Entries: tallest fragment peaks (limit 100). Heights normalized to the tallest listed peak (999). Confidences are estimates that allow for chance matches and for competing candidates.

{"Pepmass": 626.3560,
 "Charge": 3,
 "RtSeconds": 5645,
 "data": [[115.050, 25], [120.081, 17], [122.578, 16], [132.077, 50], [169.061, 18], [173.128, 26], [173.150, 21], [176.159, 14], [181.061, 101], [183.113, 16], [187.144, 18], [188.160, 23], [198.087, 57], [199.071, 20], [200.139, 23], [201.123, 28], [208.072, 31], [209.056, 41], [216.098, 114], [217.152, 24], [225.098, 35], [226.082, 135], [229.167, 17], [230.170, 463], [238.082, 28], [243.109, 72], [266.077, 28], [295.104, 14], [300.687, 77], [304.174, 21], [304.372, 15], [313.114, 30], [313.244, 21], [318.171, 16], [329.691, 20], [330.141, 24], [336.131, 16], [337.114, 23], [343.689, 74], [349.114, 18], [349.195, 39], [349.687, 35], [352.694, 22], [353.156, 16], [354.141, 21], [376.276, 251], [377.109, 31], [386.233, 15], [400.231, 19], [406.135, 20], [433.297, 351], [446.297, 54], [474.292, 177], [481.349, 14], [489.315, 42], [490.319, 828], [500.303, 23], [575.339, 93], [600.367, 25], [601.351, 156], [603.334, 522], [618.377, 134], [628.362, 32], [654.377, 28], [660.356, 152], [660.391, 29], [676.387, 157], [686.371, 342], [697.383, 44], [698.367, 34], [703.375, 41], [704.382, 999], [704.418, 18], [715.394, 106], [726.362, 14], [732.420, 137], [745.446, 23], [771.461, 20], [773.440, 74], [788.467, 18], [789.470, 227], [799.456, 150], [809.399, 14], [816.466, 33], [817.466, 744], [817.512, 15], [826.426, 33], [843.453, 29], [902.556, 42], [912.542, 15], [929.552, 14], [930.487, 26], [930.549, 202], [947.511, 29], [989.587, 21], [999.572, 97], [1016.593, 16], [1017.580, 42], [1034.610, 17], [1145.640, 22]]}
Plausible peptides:
#1 (+229.16)-PFETLLSQNQGGK(+229.16)	99%
Mods: a TMT 6/10/11-plex tag on the N-terminus and a TMT 6/10/11-plex tag on K13 | Elemental formula: C78[13C]8H139N19[15N]2O25 | Monoisotopic mass: 1876.0460 Da | Bonds covered: 11 of 12 | Source protein: Glutathione S-transferase P (GSTP1, P09211) | Residues: 129-141 | Order not fixed by the main ion series: P1-F2
Annotated peaks:
376.28  y1
433.30  y2
217.15  y2²⁺
490.32  y3
618.38  y4
732.42  y5
947.51  y7
474.29  b2
603.33  b3
704.38  b4
817.47  b5
930.55  b6
1017.58  b7
1145.64  b8
600.37  y4-H2O
601.35  y4-NH3
715.39  y5-NH3
843.45  y6-NH3
930.49  y7-NH3
686.37  b4-H2O
799.46  b5-H2O
912.54  b6-H2O
999.57  b7-H2O
446.30  a2
575.34  a3
676.39  a4
789.47  a5
902.56  a6
989.59  a7
115.05  int GG
173.13  int LS-CO
183.11  int LS-H2O
198.09  int SQ-H2O
201.12  int LS
216.10  int SQ
243.11  int QN
330.14  int SQN
120.08  immonium F
230.17  intact tag

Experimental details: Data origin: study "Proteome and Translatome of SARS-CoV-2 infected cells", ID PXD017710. Biological source: Homo sapiens. Sample details: run type: fraction series; material: cells; fraction: 6. Proteins were digested with trypsin. Fragment spectra were generated by HCD and measured on Q Exactive HF.